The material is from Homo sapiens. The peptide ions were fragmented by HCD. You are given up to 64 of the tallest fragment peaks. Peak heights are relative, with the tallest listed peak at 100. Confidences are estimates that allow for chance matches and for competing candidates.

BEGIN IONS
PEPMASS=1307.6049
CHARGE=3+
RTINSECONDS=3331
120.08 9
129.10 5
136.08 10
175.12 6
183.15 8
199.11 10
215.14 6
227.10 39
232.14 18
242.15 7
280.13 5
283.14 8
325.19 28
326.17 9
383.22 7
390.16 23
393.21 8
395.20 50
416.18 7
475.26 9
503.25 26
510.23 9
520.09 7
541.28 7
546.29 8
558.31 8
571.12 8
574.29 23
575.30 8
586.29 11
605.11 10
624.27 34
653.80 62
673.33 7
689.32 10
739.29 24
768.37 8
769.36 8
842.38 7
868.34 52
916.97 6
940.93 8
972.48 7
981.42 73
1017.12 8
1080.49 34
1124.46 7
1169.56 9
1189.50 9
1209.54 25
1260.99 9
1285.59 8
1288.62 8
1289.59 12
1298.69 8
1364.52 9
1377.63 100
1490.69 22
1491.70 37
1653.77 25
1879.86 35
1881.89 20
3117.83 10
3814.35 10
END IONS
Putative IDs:
#1 [+43.0058]-LC[+57.0215]KEGIKDGATMKTFC[+57.0215]GTPEYLAPEVLEDNDYGR: 90%
PTMs: carbamylation on the N-terminus, carbamidomethylation on C2 and carbamidomethylation on C16
Molecular formula: C168H262N44O58S3
Precursor error: -3.5 ppm
Explained intensity: 70%
Taxon: Homo sapiens
Precursor neutral mass: 3919.793 Da
Fragment ions:
120.08  immonium F
129.10  a1
136.08  immonium Y
175.12  y1
199.11  int TP
227.10  int PE
232.14  y2
326.17  int PEV
390.16  int PEY
395.20  y3
503.25  int PEYL
510.23  y4
574.29  int PEYLA
624.27  y5
653.80  y11 2+
689.32  y12 2+
739.29  y6
868.34  y7
981.42  y8
1080.49  y9
1209.54  y10
1377.63  y12
1490.69  y13
1491.70  y13 isotope
1653.77  y14
1879.86  y16